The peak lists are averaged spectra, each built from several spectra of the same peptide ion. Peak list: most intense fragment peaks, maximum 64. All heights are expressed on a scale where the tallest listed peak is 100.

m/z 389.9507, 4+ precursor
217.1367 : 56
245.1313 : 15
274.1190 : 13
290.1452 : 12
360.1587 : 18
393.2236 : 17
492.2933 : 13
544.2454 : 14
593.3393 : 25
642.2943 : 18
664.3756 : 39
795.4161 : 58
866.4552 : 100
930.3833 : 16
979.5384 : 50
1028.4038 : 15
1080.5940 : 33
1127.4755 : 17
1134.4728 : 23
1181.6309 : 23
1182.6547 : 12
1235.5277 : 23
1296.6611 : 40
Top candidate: MLDTTLAM[Oxidation]ATVAFR
Certainty: 80%
Other possibilities: M[Oxidation]LDTTLAMATVAFR, 10%
Protein match: D-erythrose-4-phosphate dehydrogenase (epd, P0A9B6)
Ions assigned for the leading candidate: a2 = 217.1367, b2 = 245.1313, b3 = 360.1587, y3 = 393.2236, y4 = 492.2933, b5-H2O = 544.2454, y5 = 593.3393, y6 = 664.3756

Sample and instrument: The sample was taken from Escherichia coli. Fragmentation: HCD.